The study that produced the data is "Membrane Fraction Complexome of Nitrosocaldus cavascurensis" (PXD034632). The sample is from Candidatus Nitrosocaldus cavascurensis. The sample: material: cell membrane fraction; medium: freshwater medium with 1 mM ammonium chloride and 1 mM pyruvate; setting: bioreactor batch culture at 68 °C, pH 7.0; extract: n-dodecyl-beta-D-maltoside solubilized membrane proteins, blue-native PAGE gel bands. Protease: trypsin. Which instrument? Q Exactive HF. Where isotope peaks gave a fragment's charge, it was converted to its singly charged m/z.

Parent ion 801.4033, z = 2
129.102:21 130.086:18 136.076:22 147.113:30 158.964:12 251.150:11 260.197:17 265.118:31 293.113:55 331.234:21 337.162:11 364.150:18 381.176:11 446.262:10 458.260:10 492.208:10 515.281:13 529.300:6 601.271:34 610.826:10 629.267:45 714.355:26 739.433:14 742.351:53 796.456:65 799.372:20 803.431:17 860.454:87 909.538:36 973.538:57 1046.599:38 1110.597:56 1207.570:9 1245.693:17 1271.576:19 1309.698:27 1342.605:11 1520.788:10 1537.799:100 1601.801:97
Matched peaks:
ion	m/z
y1+	147.11
y2+	260.20
y3+	331.23
y4+	446.26
y7+	803.43
y8+	860.45
y9+	973.54
y10+	1110.60
y12+	1309.70
b2+	293.11
b3+	364.15
b4+	492.21
b5+	629.27
b6+	742.35
b7+	799.37
b11+	1271.58
b12+	1342.61
y1-H2O+	129.10
y1-NH3+	130.09
y5-CH4SO+	529.30
y7-CH4SO+	739.43
y8-CH4SO+	796.46
y9-CH4SO+	909.54
y10-CH4SO+	1046.60
y11-H2O++	610.83
y12-CH4SO+	1245.69
b11-CH4SO+	1207.57
a2+	265.12
a5+	601.27
a6+	714.36
prec+	1601.80
internal HL	251.15
internal AQH	337.16
imm Y	136.08
Match: YEAQHLGPLM(ox)DALK
Confidence: firm, 99%
Modified residues: oxidation on M10 | Elemental formula: C71H112N18O22S | Precursor mass error: +0.1 ppm | Matched intensity: 87% | Organism: Candidatus Nitrosocaldus | Precursor neutral mass: 1600.792 Da | Residues the ladder does not order: Y1-E2, P8-M10